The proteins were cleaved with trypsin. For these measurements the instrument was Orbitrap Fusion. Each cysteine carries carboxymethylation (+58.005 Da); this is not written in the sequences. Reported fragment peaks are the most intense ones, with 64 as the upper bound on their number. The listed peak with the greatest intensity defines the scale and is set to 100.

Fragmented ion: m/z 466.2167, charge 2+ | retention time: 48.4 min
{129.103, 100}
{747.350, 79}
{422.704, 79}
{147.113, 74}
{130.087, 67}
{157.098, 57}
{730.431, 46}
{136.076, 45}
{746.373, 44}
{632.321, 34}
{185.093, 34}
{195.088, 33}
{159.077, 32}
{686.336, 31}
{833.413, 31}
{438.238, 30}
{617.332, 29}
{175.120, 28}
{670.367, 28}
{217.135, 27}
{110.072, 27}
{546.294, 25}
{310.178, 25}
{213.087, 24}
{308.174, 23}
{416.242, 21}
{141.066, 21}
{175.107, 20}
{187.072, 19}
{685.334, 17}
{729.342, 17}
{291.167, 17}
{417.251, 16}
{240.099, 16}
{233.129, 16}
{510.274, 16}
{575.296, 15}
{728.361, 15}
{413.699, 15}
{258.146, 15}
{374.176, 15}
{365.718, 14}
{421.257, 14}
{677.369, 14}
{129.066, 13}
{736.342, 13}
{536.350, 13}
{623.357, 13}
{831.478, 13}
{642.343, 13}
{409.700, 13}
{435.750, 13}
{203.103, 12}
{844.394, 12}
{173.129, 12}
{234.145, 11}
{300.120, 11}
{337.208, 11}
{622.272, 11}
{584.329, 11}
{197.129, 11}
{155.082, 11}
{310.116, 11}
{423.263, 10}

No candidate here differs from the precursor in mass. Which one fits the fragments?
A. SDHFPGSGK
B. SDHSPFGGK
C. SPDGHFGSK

C; SPDGHFGSK.

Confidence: 0.99
Peak identities:
- 110.07: immonium H
- 129.10: y1-H2O
- 130.09: y1-NH3
- 147.11: y1
- 157.10: a2
- 185.09: b2
- 234.15: y2
- 291.17: y3
- 300.12: b3
- 310.12: internal DGH
- 374.18: y7++
- 413.70: y8-H2O++
- 422.70: y8++
- 438.24: y4
- 575.30: y5
- 632.32: y6
- 747.35: y7
- 844.39: y8